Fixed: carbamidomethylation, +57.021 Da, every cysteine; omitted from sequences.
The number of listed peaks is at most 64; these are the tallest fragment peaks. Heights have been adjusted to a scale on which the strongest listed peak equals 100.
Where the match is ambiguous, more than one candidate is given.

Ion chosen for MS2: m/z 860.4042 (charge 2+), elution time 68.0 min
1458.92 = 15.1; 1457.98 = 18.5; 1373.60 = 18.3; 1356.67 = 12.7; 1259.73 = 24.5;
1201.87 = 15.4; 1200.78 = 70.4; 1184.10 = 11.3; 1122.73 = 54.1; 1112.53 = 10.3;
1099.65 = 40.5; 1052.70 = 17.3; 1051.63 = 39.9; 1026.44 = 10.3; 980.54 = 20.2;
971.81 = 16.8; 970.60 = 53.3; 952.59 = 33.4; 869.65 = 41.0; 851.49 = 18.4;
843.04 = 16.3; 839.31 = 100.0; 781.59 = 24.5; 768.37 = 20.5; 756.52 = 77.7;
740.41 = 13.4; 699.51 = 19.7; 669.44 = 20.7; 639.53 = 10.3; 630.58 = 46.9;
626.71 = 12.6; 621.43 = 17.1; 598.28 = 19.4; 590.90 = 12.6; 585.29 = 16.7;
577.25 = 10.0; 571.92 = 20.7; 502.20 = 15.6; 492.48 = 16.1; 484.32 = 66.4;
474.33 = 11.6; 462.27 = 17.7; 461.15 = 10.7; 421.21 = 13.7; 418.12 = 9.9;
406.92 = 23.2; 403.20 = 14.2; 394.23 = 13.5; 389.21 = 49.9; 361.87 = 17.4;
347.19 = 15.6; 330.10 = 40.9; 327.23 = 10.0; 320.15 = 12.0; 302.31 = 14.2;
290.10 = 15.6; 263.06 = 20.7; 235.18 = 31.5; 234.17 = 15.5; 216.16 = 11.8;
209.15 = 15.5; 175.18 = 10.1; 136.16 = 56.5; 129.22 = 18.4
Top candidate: [Carbamyl]-DNGMHAVIVYDDLSK - 80%
Measured neutral mass: 1718.794 Da
Fragment assignments:
234.17,y2
347.19,y3
462.27,y4
577.25,y5
740.41,y6
839.31,y7
952.59,y8
1051.63,y9
1122.73,y10
1259.73,y11
630.58,y11^2+
781.59,y14^2+
330.10,b3
461.15,b4
598.28,b5
669.44,b6
768.37,b7
980.54,b9
1373.60,b12
129.22,y1-18
216.16,y2-18
1356.67,b12-17
302.31,a3
851.49,precursor-18^2+
136.16,immonium Y
1052.70,y9 isotope

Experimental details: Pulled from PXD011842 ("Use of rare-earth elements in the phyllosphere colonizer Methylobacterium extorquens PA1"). Biological source: Methylorubrum extorquens PA1. Cells lysed in 8 M urea by sonication, reduced with TCEP, alkylated with iodoacetamide, trypsin-digested, C18-desalted; nanoLC on a 50 cm EASY-Spray C18 column, Orbitrap Fusion DDA top-speed with HCD and ion-trap MS2. Recorded for this sample: strain: PA1; material: bacterial cells. The digestion used trypsin. Setup: Orbitrap Fusion, HCD. Low-resolution MS/MS; allow 0.5 m/z on fragment masses.